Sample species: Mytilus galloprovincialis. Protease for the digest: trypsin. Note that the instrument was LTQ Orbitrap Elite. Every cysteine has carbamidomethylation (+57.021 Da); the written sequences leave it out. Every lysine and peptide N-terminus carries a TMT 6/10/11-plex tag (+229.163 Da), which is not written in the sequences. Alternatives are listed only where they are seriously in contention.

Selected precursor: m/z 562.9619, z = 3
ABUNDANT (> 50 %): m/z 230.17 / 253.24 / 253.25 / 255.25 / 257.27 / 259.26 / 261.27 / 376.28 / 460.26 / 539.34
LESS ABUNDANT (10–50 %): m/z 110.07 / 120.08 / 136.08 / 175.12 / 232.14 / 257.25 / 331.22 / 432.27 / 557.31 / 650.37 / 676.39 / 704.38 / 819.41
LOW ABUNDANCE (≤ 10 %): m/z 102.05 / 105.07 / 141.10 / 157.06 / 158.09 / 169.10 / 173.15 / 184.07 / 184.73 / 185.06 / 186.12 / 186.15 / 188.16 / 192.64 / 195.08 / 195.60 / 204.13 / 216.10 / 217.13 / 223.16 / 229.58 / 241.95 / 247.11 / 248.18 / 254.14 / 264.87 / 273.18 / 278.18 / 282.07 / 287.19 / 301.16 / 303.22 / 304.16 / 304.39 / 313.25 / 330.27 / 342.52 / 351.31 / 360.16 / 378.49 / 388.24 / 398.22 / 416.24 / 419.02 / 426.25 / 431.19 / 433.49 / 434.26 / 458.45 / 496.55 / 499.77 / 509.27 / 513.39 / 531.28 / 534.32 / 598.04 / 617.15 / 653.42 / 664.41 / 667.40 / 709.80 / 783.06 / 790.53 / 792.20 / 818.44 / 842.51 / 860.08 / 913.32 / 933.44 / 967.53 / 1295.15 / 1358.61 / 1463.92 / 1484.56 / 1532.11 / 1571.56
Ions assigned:
376.28 → y1 +K
539.34 → y2 +Y
667.40 → y3 +Q
331.22 → b1 +T
460.26 → b2 +E
557.31 → b3 +P
704.38 → b4 +F
819.41 → b5 +D
933.44 → b6 +N
650.37 → y3-NH3
303.22 → a1
432.27 → a2
676.39 → a4
360.16 → internal-PFD
102.05 → E immonium
120.08 → F immonium
136.08 → Y immonium
230.17 → tag ion
Potential peptides:
1. TEPFDNSQYK | 0.99
Modified residues: only the fixed ones | Molecular formula: C70[13C]8H117N15[15N]2O24 | Calculated monoisotopic mass: 1685.8666 Da | Share of listed intensity explained: 45% | Bond coverage: 9 of 9 | From protein: NADH dehydrogenase [ubiquinone] flavoprotein 3, mitochondrial (MGAL_10B008343, A0A8B6FFH0) | Residues: 53-62 | Organism: Mytilus galloprovincialis | Neutral mass: 1685.864 Da | Order not fixed by the main ion series: none